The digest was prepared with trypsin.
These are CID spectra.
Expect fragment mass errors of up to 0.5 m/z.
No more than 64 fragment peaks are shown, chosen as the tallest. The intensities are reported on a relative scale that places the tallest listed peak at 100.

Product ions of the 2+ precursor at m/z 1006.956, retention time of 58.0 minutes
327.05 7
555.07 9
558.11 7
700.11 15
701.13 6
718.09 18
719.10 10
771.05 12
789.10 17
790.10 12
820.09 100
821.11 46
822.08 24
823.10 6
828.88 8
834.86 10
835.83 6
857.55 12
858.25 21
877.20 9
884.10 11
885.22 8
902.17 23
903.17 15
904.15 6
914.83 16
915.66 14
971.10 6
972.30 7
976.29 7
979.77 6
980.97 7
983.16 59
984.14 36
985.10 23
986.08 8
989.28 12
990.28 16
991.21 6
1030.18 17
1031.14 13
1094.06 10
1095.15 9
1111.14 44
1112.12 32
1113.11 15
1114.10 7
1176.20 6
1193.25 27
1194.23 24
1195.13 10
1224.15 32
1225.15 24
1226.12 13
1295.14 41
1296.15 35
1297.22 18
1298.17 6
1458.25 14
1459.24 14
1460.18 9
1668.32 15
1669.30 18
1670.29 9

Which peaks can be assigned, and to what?
820.09	y6
983.16	y7 +Y
1111.14	y8 +Q
1224.15	y9 +I
1295.14	y10 +A
1458.25	y11 +Y
834.86	y13 2+ +PL
914.83	y14 2+ +C(+57.02)
555.07	b5
718.09	b6 +Y
789.10	b7 +A
902.17	b8 +I
1030.18	b9 +Q
1193.25	b10 +Y
1094.06	y8-NH3
700.11	b6-H2O
771.05	b7-H2O
884.10	b8-H2O
1176.20	b10-NH3
701.13	b6-H2O iso1
719.10	b6 iso1
821.11	y6 iso1
903.17	b8 iso1
984.14	y7 iso1
1031.14	b9 iso1
1095.15	y8-NH3 iso1
1112.12	y8 iso1
1194.23	b10 iso1
1225.15	y9 iso1
1296.15	y10 iso1
1459.24	y11 iso1

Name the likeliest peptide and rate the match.
PSC(+57.02)PLYAIQYPC(+57.02)EVC(+57.02)R - 0.99

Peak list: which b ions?
b5, b6, b7, b8, b9 and b10.

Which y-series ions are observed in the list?
y6, y7, y8, y9, y10, y11, y13 and y14.